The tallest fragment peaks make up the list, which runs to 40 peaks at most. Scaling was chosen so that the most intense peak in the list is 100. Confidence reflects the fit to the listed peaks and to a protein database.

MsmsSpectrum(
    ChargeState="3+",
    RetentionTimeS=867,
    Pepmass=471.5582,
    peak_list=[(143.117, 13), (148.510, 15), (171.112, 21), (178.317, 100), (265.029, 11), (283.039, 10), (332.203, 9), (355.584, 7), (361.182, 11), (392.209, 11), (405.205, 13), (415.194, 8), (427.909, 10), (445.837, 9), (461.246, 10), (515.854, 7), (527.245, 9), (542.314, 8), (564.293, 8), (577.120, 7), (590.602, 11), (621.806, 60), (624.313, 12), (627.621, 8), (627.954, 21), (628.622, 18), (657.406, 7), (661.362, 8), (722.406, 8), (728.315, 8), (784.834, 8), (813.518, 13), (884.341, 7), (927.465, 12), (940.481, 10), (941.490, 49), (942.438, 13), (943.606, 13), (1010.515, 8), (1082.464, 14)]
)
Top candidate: GTREYNM(+15.99)ALGER
Posterior probability: 90%
Lower-ranked matches: nothing close
Error: +1.0 ppm
Explained intensity: 9%
Bond coverage: 4 of 11
Precursor neutral mass: 1411.653 Da
Order not fixed by the main ion series: G1-R3, N6-L9, G10-R12
Peak labels: y_3+ 361.182, z_9+ 1082.464, c_3+ 332.203, c_4+ 461.246, c_5+ 624.313

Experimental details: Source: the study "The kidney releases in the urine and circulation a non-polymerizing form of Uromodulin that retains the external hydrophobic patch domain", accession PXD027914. Experimental condition: organism: Homo sapiens; method: Orbitrap Fusion Lumos, trypsin digest, EThcD. Digestion was done with trypsin. For these spectra the fragmentation method was EThcD.